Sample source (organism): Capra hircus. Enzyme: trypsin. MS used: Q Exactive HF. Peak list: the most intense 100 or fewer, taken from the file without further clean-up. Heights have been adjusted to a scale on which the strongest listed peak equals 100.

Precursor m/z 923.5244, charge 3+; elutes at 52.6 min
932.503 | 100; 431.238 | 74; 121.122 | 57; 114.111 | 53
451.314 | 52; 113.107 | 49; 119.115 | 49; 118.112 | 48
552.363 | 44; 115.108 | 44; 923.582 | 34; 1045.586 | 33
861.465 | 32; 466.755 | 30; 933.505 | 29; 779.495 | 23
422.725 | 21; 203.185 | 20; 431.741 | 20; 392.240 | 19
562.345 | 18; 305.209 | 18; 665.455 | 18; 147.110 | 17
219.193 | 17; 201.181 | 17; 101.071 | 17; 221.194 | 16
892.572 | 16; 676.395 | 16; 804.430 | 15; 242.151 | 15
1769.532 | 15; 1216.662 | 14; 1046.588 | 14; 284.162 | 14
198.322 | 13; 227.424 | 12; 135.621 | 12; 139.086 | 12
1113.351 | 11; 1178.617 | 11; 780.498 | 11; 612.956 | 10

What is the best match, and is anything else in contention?
1. [+304.2054]-SGLNQGAISTLQSSDILNLTK[+304.2054] | firm, 99%

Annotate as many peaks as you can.
b7+ = 932.503; reporter ion = 121.122; reporter ion = 114.111; y1+ = 451.314; reporter ion = 113.107; reporter ion = 119.115; reporter ion = 118.112; y2+ = 552.363; reporter ion = 115.108; b8+ = 1045.586; b6+ = 861.465; b7+ isotope = 933.505; y4+ = 779.495; b1+ = 392.240; b3+ = 562.345; intact tag = 305.209; y3+ = 665.455; imm Q = 101.071; y5+ = 892.572; b4+ = 676.395; b8+ isotope = 1046.588; y4+ isotope = 780.498

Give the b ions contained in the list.
b1, b3, b4, b6, b7 and b8.

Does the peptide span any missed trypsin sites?
No missed cleavages.